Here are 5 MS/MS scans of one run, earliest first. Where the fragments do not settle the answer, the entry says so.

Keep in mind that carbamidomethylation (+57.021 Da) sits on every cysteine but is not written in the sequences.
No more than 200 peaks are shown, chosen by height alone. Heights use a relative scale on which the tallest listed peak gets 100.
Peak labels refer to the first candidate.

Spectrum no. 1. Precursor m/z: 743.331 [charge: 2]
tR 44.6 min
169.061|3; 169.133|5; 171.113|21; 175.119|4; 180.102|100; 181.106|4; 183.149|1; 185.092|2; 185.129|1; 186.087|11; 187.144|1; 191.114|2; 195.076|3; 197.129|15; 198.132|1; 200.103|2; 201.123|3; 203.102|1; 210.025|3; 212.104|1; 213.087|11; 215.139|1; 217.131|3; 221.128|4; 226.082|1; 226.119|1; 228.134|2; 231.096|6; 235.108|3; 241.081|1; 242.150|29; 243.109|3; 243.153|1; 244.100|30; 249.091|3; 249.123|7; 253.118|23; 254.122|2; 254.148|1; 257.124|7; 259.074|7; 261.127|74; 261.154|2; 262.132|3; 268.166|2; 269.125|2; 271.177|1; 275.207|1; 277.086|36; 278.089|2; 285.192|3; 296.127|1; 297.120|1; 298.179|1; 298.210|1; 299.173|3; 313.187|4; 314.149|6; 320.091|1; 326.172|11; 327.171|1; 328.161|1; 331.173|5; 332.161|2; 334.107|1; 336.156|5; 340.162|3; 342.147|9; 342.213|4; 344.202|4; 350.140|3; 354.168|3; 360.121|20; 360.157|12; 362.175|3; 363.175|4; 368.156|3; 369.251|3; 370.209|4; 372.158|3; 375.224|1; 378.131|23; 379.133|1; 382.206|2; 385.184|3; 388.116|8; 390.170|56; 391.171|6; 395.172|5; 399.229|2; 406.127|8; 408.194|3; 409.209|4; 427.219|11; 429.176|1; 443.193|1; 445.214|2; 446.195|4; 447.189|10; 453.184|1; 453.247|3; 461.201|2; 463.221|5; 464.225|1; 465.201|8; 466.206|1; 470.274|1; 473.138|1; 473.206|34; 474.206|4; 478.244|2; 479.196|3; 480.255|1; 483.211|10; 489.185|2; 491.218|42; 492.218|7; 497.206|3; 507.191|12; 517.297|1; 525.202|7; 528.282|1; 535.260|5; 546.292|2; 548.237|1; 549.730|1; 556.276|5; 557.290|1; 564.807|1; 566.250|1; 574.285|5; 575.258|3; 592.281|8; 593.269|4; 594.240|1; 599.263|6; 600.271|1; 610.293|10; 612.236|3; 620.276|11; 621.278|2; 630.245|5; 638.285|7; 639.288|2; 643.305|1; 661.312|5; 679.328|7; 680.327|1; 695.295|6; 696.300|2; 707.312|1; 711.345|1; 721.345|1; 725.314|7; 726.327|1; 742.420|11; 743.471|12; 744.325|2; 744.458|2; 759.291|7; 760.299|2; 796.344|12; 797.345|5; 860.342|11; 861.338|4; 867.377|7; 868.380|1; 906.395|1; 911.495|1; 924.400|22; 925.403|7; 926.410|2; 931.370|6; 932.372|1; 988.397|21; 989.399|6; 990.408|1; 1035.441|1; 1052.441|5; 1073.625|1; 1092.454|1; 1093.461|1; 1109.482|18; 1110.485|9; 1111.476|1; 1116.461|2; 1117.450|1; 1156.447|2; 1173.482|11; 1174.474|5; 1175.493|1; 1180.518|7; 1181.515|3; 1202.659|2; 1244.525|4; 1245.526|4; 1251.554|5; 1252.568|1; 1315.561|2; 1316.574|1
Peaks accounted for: 242.150 [b3], 988.397 [y9], 171.113 [b2], 860.342 [y7], 1173.482 [y11], 759.291 [y6], 931.370 [y8], 599.263 [y5], 989.399 [y9 isotope], 395.172 [y3], 175.119 [y1], 861.338 [y7 isotope], 342.213 [a5], 1244.525 [y12], 313.187 [b4], 370.209 [b5], 1245.526 [y12 isotope], 285.192 [a4], 1116.461 [y10], 760.299 [y6 isotope], 1156.447 [y11-NH3], 1315.561 [y13], 549.730 [y10-H2O++], 1316.574 [y13 isotope], 990.408 [y9 2nd isotope], 600.271 [y5 isotope], 932.372 [y8 isotope], 243.153 [b3 isotope], 480.255 [b6-H2O]
Likeliest peptide: GIAAGQGATCGFGM(diox)R [low, 40%]

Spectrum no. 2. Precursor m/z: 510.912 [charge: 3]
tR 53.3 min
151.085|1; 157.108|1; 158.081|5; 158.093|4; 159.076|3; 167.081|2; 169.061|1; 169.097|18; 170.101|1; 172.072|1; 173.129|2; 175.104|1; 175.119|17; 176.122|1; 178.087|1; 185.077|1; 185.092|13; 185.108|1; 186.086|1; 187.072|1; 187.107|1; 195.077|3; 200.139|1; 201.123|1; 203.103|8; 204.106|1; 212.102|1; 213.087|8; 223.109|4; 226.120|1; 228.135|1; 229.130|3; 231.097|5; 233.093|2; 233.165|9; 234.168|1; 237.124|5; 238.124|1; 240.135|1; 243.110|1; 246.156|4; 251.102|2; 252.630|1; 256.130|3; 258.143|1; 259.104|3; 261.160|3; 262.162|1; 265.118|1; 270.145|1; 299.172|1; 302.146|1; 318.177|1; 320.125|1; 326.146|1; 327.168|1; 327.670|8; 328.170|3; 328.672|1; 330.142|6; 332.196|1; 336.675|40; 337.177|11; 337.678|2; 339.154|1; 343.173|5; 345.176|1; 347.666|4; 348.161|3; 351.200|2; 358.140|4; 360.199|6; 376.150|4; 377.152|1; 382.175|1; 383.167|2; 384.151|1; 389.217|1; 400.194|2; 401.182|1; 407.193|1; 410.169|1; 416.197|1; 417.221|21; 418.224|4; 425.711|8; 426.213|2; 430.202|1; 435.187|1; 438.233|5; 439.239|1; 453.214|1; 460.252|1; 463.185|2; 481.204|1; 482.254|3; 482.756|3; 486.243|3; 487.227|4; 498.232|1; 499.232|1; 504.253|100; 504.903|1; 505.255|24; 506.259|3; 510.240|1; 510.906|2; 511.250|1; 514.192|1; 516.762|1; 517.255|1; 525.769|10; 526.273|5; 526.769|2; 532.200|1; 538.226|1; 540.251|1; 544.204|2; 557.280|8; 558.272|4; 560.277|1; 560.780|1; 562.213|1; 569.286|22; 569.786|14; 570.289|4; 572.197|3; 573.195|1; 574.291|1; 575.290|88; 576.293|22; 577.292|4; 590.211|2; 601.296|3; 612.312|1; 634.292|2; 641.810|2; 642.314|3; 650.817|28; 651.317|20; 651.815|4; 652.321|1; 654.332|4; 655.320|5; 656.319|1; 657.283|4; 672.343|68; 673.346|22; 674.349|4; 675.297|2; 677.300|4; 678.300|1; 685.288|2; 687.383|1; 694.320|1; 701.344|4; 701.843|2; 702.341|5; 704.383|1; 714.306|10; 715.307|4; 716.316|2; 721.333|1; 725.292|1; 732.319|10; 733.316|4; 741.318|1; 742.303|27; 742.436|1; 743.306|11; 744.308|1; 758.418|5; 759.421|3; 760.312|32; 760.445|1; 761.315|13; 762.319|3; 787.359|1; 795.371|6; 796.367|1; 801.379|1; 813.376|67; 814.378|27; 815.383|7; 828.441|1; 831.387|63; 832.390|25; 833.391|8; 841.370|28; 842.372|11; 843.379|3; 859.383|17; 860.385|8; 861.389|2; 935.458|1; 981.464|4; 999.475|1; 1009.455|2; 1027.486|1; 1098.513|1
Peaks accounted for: none
Likeliest peptide: unknown

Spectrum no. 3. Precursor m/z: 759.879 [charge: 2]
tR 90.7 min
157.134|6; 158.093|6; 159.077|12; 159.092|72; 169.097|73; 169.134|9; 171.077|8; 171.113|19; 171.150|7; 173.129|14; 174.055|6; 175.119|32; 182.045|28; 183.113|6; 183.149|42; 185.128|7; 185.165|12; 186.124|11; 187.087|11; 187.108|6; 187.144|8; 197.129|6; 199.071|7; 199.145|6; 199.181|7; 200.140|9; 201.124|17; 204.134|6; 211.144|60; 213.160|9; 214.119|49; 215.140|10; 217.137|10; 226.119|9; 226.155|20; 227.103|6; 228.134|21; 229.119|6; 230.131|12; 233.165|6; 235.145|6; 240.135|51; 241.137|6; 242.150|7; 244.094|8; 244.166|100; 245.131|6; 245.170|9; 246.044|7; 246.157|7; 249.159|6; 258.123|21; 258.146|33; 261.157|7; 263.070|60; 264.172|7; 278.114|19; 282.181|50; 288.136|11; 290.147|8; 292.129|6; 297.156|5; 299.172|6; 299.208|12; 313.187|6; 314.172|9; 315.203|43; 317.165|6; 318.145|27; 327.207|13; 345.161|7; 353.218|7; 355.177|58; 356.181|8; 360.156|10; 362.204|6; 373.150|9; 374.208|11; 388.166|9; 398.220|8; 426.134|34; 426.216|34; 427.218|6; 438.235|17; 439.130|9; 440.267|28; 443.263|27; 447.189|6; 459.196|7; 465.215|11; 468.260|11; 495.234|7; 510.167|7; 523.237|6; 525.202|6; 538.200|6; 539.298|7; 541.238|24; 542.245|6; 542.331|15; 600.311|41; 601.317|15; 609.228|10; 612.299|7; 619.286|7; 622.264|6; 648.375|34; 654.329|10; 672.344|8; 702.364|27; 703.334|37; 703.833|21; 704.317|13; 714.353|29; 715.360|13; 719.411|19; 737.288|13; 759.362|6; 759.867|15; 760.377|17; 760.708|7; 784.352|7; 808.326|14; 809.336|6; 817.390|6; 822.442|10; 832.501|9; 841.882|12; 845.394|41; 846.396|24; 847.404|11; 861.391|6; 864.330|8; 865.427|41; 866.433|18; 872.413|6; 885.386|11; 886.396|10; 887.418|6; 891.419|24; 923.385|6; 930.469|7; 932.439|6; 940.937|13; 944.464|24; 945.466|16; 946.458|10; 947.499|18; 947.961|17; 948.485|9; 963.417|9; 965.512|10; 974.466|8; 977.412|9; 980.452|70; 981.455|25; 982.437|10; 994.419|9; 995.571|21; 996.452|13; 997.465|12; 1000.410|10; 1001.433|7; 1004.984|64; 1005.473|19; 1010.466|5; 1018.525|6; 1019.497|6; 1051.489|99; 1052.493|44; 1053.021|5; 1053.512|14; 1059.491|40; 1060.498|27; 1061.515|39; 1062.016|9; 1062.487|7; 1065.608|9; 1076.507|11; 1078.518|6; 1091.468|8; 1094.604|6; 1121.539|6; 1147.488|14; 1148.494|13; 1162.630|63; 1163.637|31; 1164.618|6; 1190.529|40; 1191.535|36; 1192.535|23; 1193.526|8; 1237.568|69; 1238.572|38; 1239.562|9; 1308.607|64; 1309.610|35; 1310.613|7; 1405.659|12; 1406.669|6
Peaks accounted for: 244.166 [y2], 1051.489 [y9], 159.092 [imm W], 980.452 [y8], 1237.568 [y10], 1308.607 [y11], 211.144 [b2], 355.177 [PAW internal], 282.181 [b3], 1052.493 [y9 isotope], 315.203 [y3], 183.149 [a2], 865.427 [y7], 1238.572 [y10 isotope], 703.334 [y12++], 1309.610 [y11 isotope], 426.216 [PAWA internal], 440.267 [a4], 702.364 [y6], 443.263 [y4], 981.455 [y8 isotope], 541.238 [PAWAN(deam) internal], 703.833 [y12++ isotope], 226.155 [y2-H2O], 866.433 [y7 isotope], 542.331 [y5], 1405.659 [y12], 468.260 [b4], 654.329 [b6], 245.170 [y2 isotope], 977.412 [b8], 963.417 [y8-NH3], 373.150 [WAN(deam) internal], 439.130 [N(deam)YC internal], 388.166 [CVQ internal], 356.181 [PAW internal isotope], 539.298 [b5], 1310.613 [y11 2nd isotope], 510.167 [AN(deam)YC internal], 619.286 [y10++], 264.172 [b3-H2O], 538.200 [N(deam)YCV internal], 542.245 [PAWAN(deam) internal isotope], 817.390 [b7], 299.172 [VQA internal], 427.218 [PAWA internal isotope], 1406.669 [y12 isotope], 297.156 [QAP internal]
Likeliest peptide: IPAWAN(deam)YCVQAPK [very high, 99%]

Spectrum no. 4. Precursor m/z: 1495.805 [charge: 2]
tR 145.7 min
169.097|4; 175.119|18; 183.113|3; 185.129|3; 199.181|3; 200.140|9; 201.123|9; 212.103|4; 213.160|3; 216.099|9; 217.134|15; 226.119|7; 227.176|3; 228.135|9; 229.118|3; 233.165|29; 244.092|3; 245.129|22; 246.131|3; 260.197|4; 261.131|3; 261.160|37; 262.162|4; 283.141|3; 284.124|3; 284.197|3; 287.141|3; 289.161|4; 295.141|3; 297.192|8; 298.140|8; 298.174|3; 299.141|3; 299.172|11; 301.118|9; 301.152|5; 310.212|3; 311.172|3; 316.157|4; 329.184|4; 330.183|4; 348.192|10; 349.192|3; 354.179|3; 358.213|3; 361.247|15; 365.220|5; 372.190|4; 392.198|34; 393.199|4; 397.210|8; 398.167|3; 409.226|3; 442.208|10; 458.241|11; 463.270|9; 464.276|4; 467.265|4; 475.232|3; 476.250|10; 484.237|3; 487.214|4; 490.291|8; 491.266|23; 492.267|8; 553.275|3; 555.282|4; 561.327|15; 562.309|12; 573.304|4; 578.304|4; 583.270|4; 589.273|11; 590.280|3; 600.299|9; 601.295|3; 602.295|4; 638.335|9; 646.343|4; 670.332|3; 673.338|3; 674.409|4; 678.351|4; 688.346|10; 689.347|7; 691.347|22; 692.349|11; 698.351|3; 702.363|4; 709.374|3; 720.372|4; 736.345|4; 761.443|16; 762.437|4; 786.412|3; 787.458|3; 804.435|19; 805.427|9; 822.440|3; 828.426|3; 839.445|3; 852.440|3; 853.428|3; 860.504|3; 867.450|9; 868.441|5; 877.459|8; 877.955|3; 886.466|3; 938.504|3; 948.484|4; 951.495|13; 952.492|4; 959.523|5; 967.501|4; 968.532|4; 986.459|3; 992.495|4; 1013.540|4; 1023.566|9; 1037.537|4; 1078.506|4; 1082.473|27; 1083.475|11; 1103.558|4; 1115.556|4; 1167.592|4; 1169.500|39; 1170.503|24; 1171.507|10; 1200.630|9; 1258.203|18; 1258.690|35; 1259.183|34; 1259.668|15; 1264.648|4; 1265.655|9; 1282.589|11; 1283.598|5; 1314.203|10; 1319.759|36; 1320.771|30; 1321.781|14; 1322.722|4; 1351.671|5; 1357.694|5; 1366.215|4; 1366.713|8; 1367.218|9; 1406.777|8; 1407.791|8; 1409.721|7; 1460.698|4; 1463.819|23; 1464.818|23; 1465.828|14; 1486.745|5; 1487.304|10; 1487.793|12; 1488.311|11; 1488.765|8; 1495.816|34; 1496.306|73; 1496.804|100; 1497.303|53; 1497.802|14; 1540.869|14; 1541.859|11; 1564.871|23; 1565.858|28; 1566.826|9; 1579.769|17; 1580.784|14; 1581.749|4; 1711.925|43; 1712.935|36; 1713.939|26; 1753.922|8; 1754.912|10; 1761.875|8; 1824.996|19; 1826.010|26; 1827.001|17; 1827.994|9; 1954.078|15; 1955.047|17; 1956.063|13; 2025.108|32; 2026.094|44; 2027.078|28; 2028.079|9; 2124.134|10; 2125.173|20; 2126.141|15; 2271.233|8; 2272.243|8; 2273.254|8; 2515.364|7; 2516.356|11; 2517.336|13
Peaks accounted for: 2026.094 [y19 isotope], 1711.925 [y16], 261.160 [b2], 1319.759 [y12], 1712.935 [y16 isotope], 392.198 [PFF internal], 2025.108 [y19], 1320.771 [y12 isotope], 233.165 [a2], 1713.939 [y16 2nd isotope], 1826.010 [y17 isotope], 1463.819 [y14], 1464.818 [y14 isotope], 1564.871 [y15], 491.266 [PFFV internal], 691.347 [PFFVAE internal], 1824.996 [y17], 1258.203 [y23++], 1827.001 [y17 2nd isotope], 761.443 [y7], 561.327 [y5], 361.247 [y3], 1954.078 [y18], 1321.781 [y12 2nd isotope], 1465.828 [y14 2nd isotope], 1487.793 [prec-NH3++ isotope], 2516.356 [y23 isotope], 458.241 [b4-H2O], 692.349 [PFFVAE internal isotope], 1487.304 [prec-NH3++], 348.192 [b3], 2124.134 [y20], 476.250 [b4], 867.450 [b7], 1023.566 [y9], 1367.218 [b25++ 2nd isotope], 1566.826 [b14-H2O], 1827.994 [y17 3rd isotope], 1200.630 [y22-H2O++], 1407.791 [y13 isotope], 492.267 [PFFV internal isotope], 2273.254 [y21 2nd isotope], 1366.713 [b25++ isotope], 490.291 [y4], 297.192 [PGK(me) internal], 2271.233 [y21], 1406.777 [y13], 2272.243 [y21 isotope], 2515.364 [y23], 1409.721 [b12-NH3], 1357.694 [b25-NH3++], 393.199 [PFF internal isotope], 1037.537 [b9], 674.409 [y6], 262.162 [b2 isotope], 968.532 [y18-H2O++], 702.363 [b6-H2O], 1366.215 [b25++], 948.484 [b8-H2O], 573.304 [b5], 329.184 [LSQ internal], 330.183 [b3-H2O], 720.372 [b6], 260.197 [y2], 860.504 [y8], 839.445 [a7], 349.192 [b3 isotope], 311.172 [LSQ-H2O internal]
Likeliest peptide: FLSQPFFVAEIFTGSPGK(me)YVSLAETIK [high, 85%]

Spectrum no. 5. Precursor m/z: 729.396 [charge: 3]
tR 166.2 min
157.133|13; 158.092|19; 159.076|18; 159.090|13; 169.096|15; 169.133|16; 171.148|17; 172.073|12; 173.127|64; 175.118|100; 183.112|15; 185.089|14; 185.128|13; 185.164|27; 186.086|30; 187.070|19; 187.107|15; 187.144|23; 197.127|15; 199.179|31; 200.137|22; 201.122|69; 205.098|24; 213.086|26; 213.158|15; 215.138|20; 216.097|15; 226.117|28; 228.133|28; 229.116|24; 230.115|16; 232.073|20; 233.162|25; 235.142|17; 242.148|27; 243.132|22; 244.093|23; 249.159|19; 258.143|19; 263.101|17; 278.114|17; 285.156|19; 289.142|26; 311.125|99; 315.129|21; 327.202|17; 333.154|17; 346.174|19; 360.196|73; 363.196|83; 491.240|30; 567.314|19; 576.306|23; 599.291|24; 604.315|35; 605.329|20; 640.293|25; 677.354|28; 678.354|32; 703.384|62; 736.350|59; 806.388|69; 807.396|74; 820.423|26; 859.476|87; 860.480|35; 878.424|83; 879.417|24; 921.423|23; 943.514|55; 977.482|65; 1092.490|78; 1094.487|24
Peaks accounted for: 175.118 [y1], 859.476 [y9], 807.396 [y16-NH3++], 360.196 [y4], 201.122 [b2], 173.127 [a2], 703.384 [y7], 604.315 [y6], 860.480 [y9 isotope], 491.240 [y5], 186.086 [GAG internal], 242.148 [GIA internal], 158.092 [y1-NH3], 258.143 [b3], 183.112 [b2-H2O]
Likeliest peptide: TVGIALNLESDNVGVVLMGAGR selected as M+1 [low, 55%] or TVGIALN(deam)LESDNVGVVLMGAGR [very low, 15%] or TVGIALNLESDN(deam)VGVVLMGAGR [very low, 15%]
The extra dalton could be deamidation or an isotope peak.

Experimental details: The enzyme used for digestion was trypsin. Tandem mass spectra were obtained on Q Exactive.